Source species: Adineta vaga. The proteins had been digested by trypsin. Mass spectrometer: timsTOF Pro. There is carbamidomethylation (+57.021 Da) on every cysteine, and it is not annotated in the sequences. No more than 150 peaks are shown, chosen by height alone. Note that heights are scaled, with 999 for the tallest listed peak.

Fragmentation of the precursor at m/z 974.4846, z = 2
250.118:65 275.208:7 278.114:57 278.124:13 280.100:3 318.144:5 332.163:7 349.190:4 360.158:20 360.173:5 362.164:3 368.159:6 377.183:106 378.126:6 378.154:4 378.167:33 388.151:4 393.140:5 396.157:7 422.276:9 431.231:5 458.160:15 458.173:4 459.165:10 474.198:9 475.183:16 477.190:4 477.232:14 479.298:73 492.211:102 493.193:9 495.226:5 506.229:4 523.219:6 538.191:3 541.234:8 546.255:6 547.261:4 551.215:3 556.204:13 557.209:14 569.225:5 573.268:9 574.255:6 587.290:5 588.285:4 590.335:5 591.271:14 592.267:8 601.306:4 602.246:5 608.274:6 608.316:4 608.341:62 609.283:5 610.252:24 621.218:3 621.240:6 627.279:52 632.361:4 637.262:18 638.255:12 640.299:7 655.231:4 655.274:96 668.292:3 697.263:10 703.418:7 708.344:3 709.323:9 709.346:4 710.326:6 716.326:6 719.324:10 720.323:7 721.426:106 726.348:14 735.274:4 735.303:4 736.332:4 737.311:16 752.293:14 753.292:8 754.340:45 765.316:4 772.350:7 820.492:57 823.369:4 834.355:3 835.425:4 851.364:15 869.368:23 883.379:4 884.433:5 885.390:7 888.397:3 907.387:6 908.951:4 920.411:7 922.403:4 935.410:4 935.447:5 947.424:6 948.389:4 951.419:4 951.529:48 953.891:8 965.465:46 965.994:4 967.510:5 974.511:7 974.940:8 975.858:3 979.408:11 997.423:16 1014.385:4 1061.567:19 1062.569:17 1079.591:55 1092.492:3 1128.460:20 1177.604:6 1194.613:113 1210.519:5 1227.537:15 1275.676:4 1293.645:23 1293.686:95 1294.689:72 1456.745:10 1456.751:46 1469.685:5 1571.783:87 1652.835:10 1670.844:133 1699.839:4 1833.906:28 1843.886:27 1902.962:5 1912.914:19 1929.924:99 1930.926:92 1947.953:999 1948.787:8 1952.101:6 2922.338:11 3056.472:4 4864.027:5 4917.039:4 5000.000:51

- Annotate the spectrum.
  1947.953 = parent+, 1670.844 = y14+, 1194.613 = y10+, 721.426 = y6+, 377.183 = b3+, 492.211 = b4+, 655.274 = b5+, 1293.686 = y11+, 1571.783 = y13+, 479.298 = y4+, 1294.689 = y11+ 13C, 250.118 = a2+, 608.341 = y5+, 820.492 = y7+, 278.114 = b2+, 1079.591 = y9+, 627.279 = a5+, 951.529 = y8+, 1456.751 = y12+, 965.465 = parent-H2O++, 754.340 = b6+, 378.167 = internal-YVD, 1833.906 = y15+, 869.368 = b7+, 1128.460 = b9+, 360.158 = b3-NH3+, 637.262 = b5-H2O+, 475.183 = b4-NH3+, 737.311 = b6-NH3+, 997.423 = b8+, 851.364 = b7-H2O+, 1227.537 = b10+, 477.232 = internal-VDYV, 726.348 = a6+, 979.408 = b8-H2O+, 1652.835 = y14-H2O+, 474.198 = b4-H2O+, 493.193 = internal-DYVD, 422.276 = y3+, 541.234 = internal-YVDY, 275.208 = y2+, 703.418 = y6-H2O+, 1177.604 = y10-NH3+, 1210.519 = b10-NH3+, 590.335 = y5-H2O+, 349.190 = a3+, 908.951 = y15-NH3++, 1275.676 = y11-H2O+, 736.332 = b6-H2O+

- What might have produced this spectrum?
  NYVDYVDQMVLEGFKK 99%

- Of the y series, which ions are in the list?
  y2, y3, y4, y5, y6, y7, y8, y9, y10, y11, y12, y13, y14 and y15.

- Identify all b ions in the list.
  b2, b3, b4, b5, b6, b7, b8, b9 and b10.

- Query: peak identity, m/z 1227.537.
  At m/z 1227.537 the ion is b10+, which denotes the first 10 residues (NYVDYVDQMV), charge 1+.

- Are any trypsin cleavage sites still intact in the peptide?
  The missed-cleavage count is 1, with no cut after K15.